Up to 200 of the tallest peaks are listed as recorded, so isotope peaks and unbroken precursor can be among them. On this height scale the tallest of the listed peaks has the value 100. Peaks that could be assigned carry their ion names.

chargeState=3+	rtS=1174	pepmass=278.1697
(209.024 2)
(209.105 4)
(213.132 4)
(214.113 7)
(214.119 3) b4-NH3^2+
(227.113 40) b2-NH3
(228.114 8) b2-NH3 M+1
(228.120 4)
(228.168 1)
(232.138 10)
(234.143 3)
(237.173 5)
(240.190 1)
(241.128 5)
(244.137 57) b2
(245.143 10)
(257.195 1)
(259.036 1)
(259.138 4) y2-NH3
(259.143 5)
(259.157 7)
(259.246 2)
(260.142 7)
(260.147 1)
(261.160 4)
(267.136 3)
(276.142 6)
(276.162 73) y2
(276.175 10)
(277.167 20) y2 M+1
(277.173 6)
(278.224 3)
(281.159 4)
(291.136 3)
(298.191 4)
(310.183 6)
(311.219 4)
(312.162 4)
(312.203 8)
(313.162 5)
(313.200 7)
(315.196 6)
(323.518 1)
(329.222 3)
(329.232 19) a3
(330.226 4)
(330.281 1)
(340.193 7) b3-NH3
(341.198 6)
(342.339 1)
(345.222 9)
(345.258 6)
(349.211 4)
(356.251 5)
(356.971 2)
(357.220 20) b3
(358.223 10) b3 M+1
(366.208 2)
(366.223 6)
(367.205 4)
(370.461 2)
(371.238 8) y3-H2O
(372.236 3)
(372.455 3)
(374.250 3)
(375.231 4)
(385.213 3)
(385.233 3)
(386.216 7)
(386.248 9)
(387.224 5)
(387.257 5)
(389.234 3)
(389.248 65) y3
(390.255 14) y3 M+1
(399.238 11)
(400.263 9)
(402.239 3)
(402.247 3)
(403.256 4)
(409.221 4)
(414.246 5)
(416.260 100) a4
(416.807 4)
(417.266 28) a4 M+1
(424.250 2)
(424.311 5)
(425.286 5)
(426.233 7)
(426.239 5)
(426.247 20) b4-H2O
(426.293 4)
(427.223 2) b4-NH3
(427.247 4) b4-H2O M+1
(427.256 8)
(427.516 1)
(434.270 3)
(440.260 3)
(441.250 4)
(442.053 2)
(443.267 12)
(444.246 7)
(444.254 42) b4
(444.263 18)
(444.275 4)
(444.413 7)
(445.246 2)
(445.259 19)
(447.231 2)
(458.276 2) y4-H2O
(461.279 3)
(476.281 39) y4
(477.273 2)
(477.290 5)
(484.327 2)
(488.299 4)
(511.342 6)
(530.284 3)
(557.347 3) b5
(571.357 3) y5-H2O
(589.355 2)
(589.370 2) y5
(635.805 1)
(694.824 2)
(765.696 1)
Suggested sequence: SRISITR 0.80; none of these 0.20
Observed mass: 831.487 Da

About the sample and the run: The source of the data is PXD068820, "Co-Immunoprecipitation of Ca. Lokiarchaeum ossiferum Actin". The sample was obtained from Candidatus Lokiarchaeum ossiferum. Sample conditions: material: formaldehyde-crosslinked cell lysate; treatment: IgG beads (control); extract: immunoprecipitation, on-bead digest. Enzymatic digestion was performed using trypsin. The mass spectrometer used for acquisition was timsTOF HT.